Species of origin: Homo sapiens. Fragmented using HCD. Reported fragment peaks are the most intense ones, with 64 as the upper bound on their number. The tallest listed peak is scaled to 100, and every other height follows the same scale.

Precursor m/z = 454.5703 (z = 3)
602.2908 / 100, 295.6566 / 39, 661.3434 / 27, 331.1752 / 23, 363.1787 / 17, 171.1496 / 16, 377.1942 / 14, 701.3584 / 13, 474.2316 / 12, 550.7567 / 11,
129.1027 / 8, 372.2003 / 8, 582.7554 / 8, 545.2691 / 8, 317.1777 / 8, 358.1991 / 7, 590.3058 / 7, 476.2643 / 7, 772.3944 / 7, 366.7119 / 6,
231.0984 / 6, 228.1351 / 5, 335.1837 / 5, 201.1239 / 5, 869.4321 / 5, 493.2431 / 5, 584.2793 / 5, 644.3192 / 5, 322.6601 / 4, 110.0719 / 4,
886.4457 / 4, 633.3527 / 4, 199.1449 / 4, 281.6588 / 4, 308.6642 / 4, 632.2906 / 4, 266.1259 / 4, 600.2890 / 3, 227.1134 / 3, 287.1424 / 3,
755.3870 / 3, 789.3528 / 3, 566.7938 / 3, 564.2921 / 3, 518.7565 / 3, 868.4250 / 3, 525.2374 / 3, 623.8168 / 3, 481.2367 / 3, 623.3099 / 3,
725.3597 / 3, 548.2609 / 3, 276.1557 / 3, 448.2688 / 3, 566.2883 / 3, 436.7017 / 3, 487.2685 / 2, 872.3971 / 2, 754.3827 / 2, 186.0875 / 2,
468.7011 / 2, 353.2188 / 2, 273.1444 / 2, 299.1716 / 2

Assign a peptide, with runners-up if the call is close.
1. PGAHINAVGASRPD - 99%

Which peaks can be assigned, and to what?
y(6) 602.2908
b(6)(2+) 295.6566
b(7) 661.3434
b(7)(2+) 331.1752
b(4) 363.1787
y(7) 701.3584
y(4) 474.2316
b(8)-NH3(2+) 372.2003
y(5) 545.2691
b(6) 590.3058
b(5) 476.2643
y(8) 772.3944
y(2) 231.0984
IN internal 228.1351
a(4) 335.1837
y(6)-H2O 584.2793
b(7)-NH3 644.3192
b(7)-NH3(2+) 322.6601
H immonium 110.0719
y(9) 886.4457
a(7) 633.3527
GAH internal 266.1259
b(6)-NH3(2+) 287.1424
y(9)-H2O 868.4250
y(13)-H2O(2+) 623.8168
a(5) 448.2688
y(8)-H2O 754.3827
NA internal 186.0875
INA internal 299.1716

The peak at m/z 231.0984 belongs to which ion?
The signal at m/z 231.0984 corresponds to y(2), namely the last 2 residues (PD), charge 1+.